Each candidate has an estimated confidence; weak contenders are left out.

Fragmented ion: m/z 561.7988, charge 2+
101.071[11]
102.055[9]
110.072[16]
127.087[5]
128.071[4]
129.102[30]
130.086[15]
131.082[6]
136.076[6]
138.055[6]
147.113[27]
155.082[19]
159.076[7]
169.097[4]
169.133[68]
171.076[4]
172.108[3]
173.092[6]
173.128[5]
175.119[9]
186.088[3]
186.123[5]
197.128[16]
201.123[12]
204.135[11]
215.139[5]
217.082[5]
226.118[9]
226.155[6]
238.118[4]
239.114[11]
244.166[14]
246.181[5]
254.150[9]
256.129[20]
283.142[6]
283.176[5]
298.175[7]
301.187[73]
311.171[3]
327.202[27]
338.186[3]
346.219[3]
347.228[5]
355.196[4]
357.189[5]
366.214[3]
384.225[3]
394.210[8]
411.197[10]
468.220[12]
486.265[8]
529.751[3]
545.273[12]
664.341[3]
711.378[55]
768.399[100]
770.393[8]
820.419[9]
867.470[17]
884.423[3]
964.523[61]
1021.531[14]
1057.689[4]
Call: TGPVGPQGQPGK (0.99)
Modifications: none; Chemical formula: C48H79N15O16; Error: +0.1 ppm; Protein's organism: Danio rerio; Precursor neutral mass: 1121.583 Da
Identified fragments:
768.399: y8
301.187: y3
169.133: int PV-CO
964.523: y10
711.378: y7
129.102: y1-H2O
327.202: a4
147.113: y1
256.129: b3
155.082: int GP
867.470: y9
197.128: int PV
130.086: y1-NH3
1021.531: y11
204.135: y2
101.071: imm(Q)
411.197: int PQGQ
254.150: int GPV
226.118: int PQ
486.265: y5
394.210: b5-H2O
159.076: b2
131.082: a2
283.142: int GPQ
283.176: y3-H2O
186.123: y2-H2O
127.087: int GP-CO
355.196: b4
238.118: b3-H2O
311.171: int GPVG
186.088: int QG

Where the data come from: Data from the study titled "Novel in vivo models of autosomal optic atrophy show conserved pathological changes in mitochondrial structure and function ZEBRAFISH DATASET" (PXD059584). This one is from Danio rerio. Experimental condition: material: larval heads. Digestion was done with trypsin. The data come from Q Exactive. The software merged each recognised isotope cluster into one peak at charge 1.